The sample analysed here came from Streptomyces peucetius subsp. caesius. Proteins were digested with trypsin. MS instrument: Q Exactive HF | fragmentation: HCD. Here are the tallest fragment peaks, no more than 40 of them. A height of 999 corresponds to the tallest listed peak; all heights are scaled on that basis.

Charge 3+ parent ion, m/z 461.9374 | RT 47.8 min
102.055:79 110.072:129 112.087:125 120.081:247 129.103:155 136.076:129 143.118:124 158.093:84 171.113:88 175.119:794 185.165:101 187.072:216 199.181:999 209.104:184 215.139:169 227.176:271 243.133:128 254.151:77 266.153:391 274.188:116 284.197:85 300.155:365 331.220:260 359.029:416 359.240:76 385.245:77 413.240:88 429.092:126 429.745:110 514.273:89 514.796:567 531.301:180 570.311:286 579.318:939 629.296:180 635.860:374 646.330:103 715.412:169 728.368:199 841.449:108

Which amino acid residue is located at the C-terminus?
Arginine, i.e. R.

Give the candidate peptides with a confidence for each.
ILEGLLVDAERR (0.99)

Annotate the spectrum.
{"175.119": "y1", "331.220": "y2", "531.301": "y4", "266.153": "y4 2+", "646.330": "y5", "429.745": "y7 2+", "514.796": "y9 2+", "579.318": "y10 2+", "635.860": "y11 2+", "227.176": "b2", "413.240": "b4", "158.093": "y1-NH3", "514.273": "y4-NH3", "629.296": "y5-NH3", "728.368": "y6-NH3", "841.449": "y7-NH3", "570.311": "y10-H2O 2+", "199.181": "a2", "385.245": "a4", "143.118": "int. GL-CO", "171.113": "int. GL", "187.072": "int. EG", "215.139": "int. LE-CO", "243.133": "int. LE", "284.197": "int. GLL", "300.155": "int. LEG", "102.055": "imm(E)", "112.087": "imm(R-NH3)"}